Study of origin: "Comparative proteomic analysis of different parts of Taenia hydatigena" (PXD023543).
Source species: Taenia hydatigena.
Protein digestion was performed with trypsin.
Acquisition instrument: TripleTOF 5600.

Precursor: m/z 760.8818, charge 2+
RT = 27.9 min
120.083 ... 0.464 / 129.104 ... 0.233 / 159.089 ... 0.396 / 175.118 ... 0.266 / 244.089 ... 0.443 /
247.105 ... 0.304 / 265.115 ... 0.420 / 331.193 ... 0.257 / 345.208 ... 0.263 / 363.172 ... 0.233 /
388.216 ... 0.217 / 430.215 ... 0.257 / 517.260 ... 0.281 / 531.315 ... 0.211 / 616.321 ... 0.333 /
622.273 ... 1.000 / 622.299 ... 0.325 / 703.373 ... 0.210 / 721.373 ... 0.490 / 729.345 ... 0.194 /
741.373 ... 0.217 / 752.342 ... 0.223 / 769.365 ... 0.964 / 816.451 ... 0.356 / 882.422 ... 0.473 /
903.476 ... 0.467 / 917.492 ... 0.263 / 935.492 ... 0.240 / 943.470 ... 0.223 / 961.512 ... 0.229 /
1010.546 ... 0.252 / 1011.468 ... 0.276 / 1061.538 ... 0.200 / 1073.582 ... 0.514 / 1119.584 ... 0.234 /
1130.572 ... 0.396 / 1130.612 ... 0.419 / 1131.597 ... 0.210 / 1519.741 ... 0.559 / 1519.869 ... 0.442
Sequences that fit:
* DAGFGGLSLSVEGPSK | 99%
Chemical formula: C66H105N17O24; Theoretical neutral mass: 1519.7518 Da; Bonds covered: 10 of 15; Stretches of unproven order: D1-G3, G6-L7, P14-K16
Labelled peaks:
120.083: immonium F
244.089: b3
331.193: y3
388.216: y4
517.260: y5
616.321: y6
703.373: y7
816.451: y8
903.476: y9
1073.582: y11
1130.612: y12